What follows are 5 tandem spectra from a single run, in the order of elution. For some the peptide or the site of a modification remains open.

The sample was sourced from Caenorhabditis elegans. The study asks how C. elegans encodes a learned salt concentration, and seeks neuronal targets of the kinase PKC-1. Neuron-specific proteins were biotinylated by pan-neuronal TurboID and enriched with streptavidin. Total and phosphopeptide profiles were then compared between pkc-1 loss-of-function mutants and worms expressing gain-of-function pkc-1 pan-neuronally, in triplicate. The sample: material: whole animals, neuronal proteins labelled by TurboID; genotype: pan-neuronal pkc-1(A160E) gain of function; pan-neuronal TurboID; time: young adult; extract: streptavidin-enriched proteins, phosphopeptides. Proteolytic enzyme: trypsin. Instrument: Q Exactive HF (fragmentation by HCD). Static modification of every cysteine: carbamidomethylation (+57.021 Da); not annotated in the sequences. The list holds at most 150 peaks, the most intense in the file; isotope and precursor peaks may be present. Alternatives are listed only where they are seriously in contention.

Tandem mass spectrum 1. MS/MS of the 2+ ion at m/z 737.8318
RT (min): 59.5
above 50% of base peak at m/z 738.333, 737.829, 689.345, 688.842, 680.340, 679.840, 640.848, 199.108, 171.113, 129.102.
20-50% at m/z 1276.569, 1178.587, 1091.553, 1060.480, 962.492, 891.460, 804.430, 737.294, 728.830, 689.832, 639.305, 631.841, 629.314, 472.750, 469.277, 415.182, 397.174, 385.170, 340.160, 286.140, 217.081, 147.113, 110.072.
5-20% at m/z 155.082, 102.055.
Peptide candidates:
1. TPSEASYAS[Phospho]TRPK 70%
2. TPSEASYAST[Phospho]RPK 25%
Ion assignments (best match):
147.113: y1
1060.480: y9
1276.569: y11
199.108: b2
286.140: b3
415.182: b4
129.102: y1-H2O
804.430: y7-H3PO4
891.460: y8-H3PO4
1091.553: y10-H3PO4
1178.587: y11-H3PO4
397.174: b4-H2O
171.113: a2
688.842: precursor-H3PO4^2
728.830: precursor-H2O^2
737.829: precursor^2
217.081: internal SE
385.170: internal PSEA
102.055: Imm-E
689.345: precursor-H3PO4^2+i
738.333: precursor^2+i

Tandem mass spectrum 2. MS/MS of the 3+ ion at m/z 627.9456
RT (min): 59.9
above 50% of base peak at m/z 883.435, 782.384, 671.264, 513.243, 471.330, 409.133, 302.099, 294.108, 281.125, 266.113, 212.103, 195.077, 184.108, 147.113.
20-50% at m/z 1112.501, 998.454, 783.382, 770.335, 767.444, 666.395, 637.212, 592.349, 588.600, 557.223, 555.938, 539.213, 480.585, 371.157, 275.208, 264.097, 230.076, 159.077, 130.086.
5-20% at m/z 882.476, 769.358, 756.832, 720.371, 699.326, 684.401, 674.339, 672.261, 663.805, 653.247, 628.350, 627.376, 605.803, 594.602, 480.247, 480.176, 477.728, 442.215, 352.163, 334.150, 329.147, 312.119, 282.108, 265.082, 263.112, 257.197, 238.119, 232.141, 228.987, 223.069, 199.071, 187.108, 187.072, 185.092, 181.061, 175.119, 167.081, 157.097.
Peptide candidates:
1. NPSADADVNDTGSS[Phospho]PVKK 85%
2. NPSADADVNDTGS[Phospho]SPVKK 10%
PTMs: phosphorylation on S14
Theoretical neutral mass: 1880.8153 Da
Mass error: -0.2 ppm
Share of listed intensity explained: 58%
Ion assignments (best match):
147.113: y1
275.208: y2
471.330: y4
782.384: y7
883.435: y8
442.215: y8^2
998.454: y9
1112.501: y10
663.805: y12^2
699.326: y13^2
756.832: y14^2
212.103: b2
671.264: b7
770.335: b8
130.086: y1-NH3
257.197: y2-H2O
684.401: y7-H3PO4
195.077: b2-NH3
281.125: b3-H2O
282.108: b3-NH3
352.163: b4-H2O
539.213: b6-NH3
653.247: b7-H2O
184.108: a2
157.097: internal PS-CO
159.077: internal SA
167.081: internal PS-H2O
185.092: internal PS
187.072: internal AD
230.076: internal ND
302.099: internal DAD
329.147: internal DVN
371.157: internal PSAD
557.223: internal PSADAD
783.382: y7+i

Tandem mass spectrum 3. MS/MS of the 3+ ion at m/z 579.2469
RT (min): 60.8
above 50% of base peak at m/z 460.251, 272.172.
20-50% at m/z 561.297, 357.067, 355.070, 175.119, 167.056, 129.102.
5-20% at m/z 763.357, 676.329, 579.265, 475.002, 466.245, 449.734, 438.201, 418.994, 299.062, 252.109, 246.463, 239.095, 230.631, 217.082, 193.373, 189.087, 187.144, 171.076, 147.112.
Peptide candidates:
1. TIHNPGS[Phospho]DASDTPTSR 85%
2. other 15%
PTMs: phosphorylation on S7
Theoretical neutral mass: 1734.7210 Da
Mass error: -1.2 ppm
Share of listed intensity explained: 37%
Ion assignments:
175.119: y1
460.251: y4
230.631: y4^2
561.297: y5
676.329: y6
763.357: y7
466.245: b4
438.201: b9-H3PO4^2
187.144: a2

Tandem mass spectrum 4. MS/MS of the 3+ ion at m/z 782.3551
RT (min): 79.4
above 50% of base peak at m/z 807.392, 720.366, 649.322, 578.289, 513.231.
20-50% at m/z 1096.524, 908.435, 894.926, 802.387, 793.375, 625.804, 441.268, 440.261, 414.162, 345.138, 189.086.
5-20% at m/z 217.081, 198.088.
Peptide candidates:
1. SEQSVIGQVS[Phospho]PGSTTSAAGTSSAR 80%
2. SEQS[Phospho]VIGQVSPGSTTSAAGTSSAR 5%
Ion assignments (best match):
578.289: y6
649.322: y7
720.366: y8
807.392: y9
908.435: y10
1096.524: y12
625.804: y14^2
217.081: b2
345.138: b3
802.387: y18-H3PO4^2
414.162: b4-H2O
513.231: b5-H2O
189.086: a2

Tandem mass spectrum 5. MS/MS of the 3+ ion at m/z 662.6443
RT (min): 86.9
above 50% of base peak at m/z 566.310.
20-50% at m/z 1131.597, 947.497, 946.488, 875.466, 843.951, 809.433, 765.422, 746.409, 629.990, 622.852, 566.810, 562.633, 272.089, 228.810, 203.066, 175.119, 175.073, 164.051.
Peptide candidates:
1. SDS[Phospho]SGDLIGKAESENKLR 60%
2. SDSS[Phospho]GDLIGKAESENKLR 35%
Ion assignments (best match):
175.119: y1
746.409: y6
875.466: y7
946.488: y8
1131.597: y10
566.310: y10^2
622.852: y11^2
765.422: y14^2
203.066: b2
272.089: b3-H3PO4
175.073: a2
629.990: precursor-H3PO4^3
566.810: y10^2+i
947.497: y8+i